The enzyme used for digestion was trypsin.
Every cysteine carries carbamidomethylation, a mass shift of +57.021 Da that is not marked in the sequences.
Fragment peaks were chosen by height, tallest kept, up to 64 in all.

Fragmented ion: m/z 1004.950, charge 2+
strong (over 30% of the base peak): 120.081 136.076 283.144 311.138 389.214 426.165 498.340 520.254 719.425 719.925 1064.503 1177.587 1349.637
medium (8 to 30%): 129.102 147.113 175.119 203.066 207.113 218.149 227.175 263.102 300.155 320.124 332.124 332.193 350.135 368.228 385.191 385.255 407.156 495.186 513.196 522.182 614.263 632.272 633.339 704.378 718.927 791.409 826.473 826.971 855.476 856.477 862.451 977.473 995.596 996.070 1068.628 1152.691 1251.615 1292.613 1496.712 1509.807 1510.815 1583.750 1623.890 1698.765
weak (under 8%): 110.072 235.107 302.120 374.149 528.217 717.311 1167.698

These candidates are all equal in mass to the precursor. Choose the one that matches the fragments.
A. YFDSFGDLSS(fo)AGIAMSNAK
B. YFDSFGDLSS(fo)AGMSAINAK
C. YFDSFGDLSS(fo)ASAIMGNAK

C.

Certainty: strong
Peaks accounted for: 136.076 is immonium Y; 283.144 is a2; 520.254 is y5; 1064.503 is y11; 1349.637 is y14; 120.081 is immonium F; 389.214 is y4; 311.138 is b2; 426.165 is b3; 1177.587 is y12; 633.339 is y6; 977.473 is y10; 332.124 is FDS-H2O internal; 704.378 is y7; 129.102 is y1-H2O; 791.409 is y8; 1496.712 is y15; 1292.613 is y13; 350.135 is FDS internal; 513.196 is b4; 495.186 is b4-H2O; 320.124 is FGD internal; 332.193 is y3; 147.113 is y1; 1698.765 is y17; 407.156 is DSFG internal; 862.451 is y9; 218.149 is y2; 1583.750 is y16; 203.066 is DS internal; 263.102 is FD internal; 207.113 is SF-CO internal; 235.107 is SF internal; 374.149 is MGNA internal